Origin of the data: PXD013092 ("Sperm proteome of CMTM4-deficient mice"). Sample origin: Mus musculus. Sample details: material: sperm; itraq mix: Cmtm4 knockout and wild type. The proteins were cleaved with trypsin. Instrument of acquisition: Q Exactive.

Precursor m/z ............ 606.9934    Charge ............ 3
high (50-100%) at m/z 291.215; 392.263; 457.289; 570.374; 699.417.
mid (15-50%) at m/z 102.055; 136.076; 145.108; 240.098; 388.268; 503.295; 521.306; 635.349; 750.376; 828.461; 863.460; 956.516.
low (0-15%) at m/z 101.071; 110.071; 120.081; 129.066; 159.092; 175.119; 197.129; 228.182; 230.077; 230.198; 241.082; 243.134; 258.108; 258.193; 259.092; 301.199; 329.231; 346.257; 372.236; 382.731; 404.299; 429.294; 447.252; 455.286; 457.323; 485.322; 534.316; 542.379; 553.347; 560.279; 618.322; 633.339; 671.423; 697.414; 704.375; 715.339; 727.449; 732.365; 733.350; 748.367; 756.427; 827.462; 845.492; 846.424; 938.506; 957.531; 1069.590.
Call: (itraq4)-IAQLEEQLDNETK(itraq4) (very high, 99%)
PTMs: an iTRAQ 4-plex tag on the N-terminus and an iTRAQ 4-plex tag on K13
Formula: C72[13C]6H131N19[15N]2O28
Theoretical neutral mass: 1817.9614 Da
Mass error: -1.7 ppm
Share of listed intensity explained: 76%
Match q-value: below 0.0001
Protein match: Myosin-9 (Myh9, Q8VDD5)
Ion assignments:
b3: 457.289
y2: 392.263
b4: 570.374
b5: 699.417
y1: 291.215
y5: 750.376
y4: 635.349
b6: 828.461
b7: 956.516
whole tag: 145.108
y3-H2O: 503.295
imm E: 102.055
internal EQ-H2O: 240.098
y3: 521.306
y6: 863.460
y5-NH3: 733.350
internal EE-H2O: 241.082
a4: 542.379
a3: 429.294
b1: 258.193
b2: 329.231
y4-NH3: 618.322
imm Q: 101.071
internal EQ: 258.108
internal EE: 259.092
y5-H2O: 732.365
a1: 230.198
b4-NH3: 553.347
internal LE: 243.134
a5: 671.423
internal DN: 230.077
b7-H2O: 938.506